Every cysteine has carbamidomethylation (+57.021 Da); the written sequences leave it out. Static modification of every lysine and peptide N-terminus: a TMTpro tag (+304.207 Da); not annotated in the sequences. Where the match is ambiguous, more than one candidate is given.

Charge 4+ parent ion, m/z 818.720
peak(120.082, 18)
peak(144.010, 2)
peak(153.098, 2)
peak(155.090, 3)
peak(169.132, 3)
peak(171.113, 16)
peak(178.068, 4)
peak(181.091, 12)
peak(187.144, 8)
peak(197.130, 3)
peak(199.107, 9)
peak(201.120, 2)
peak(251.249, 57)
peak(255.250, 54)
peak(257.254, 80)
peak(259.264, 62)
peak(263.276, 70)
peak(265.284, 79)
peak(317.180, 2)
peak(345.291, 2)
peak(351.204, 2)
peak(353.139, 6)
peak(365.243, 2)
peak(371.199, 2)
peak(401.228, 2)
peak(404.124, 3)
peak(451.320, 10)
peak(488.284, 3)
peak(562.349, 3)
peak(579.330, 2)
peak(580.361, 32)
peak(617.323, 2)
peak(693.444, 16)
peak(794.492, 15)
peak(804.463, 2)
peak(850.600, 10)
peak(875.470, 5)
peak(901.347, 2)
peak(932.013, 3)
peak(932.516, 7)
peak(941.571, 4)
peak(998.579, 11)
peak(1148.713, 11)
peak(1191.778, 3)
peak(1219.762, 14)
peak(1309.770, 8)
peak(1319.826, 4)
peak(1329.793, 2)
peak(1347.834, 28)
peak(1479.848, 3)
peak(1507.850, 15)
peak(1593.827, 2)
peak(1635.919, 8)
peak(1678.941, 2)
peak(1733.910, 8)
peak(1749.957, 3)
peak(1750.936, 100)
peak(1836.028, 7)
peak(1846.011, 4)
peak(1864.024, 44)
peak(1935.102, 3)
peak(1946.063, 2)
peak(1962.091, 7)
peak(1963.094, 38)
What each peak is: b10+ at 1750.936; b11+ at 1864.024; b12+ at 1963.094; y2+ at 580.361; b7+ at 1347.834; F immonium at 120.082; internal-IG at 171.113; y3+ at 693.444; y4+ at 794.492; b8+ at 1507.850; b6+ at 1219.762; y6+ at 998.579; b5+ at 1148.713; b2+ at 850.600; y1+ at 451.320; internal-PT at 199.107; b10-NH3+ at 1733.910; b9+ at 1635.919; y9+ at 1309.770; a11+ at 1836.028; b11++ at 932.516; a7+ at 1319.826; y5+ at 941.571; b11-H2O+ at 1846.011; internal-VP-CO at 169.132; internal-VP at 197.130; y2-H2O+ at 562.349; internal-CQD at 404.124; a12+ at 1935.102; b12-NH3+ at 1946.063
Candidate: LKPSNAQCQDIVPTIGFTIEK
Match probability: 0.99
Molecular formula: C128[13C]21H246N30[15N]6O42S
Backbone bonds with an ion: 15 of 20
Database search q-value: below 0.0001

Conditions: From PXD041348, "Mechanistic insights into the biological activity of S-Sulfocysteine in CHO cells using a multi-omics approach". Taxonomy: Cricetulus griseus. Protein cleavage by trypsin. The mass spectrometer was timsTOF Pro.